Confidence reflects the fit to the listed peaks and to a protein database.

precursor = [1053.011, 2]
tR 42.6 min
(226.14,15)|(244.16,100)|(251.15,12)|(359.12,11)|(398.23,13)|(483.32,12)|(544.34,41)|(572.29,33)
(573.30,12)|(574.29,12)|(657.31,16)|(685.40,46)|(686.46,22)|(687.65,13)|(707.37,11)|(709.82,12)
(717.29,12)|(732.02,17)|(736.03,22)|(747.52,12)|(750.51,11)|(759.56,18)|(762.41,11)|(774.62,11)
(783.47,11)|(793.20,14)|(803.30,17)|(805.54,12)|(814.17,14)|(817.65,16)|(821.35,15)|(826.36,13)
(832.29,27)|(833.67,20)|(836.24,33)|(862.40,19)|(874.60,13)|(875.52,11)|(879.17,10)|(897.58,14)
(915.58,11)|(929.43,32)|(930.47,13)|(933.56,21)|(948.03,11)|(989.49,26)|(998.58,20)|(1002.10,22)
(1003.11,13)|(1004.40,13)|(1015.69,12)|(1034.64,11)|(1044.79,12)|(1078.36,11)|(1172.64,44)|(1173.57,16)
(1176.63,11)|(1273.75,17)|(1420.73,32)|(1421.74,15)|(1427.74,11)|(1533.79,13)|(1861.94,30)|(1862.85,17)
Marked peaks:
244.16 y2 +PK
359.12 y3 +D
1004.40 y9
1172.64 y11 +PA
1273.75 y12 +T
1420.73 y13 +F
1533.79 y14 +L
836.24 y15++ +H
572.29 b5
685.40 b6 +L
933.56 b8 +FT
1861.94 b17
226.14 y2-H2O
915.58 b8-H2O
544.34 a5
573.30 b5 isotope
686.46 b6 isotope
1173.57 y11 isotope
1421.74 y13 isotope
1862.85 b17 isotope
Proposed sequence: LSYAHLFTPASIDDSQDPK - 99%
Modified residues: none
Elemental formula: C94H141N23O32
Theoretical neutral mass: 2104.0113 Da
Explained intensity: 46%
Bonds covered: 8 of 18
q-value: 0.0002
From protein: Phage-associated protein (Ccel_3065, B8I925)
Location: 17-35
Measured neutral mass: 2104.007 Da

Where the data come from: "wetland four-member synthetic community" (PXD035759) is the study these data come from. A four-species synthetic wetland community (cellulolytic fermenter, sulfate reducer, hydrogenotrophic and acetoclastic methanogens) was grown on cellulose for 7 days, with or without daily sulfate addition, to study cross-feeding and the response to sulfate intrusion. Protease: trypsin. The instrument was LTQ Orbitrap Elite, and the fragmentation method was HCD. Fragment m/z values are accurate only to about 0.5.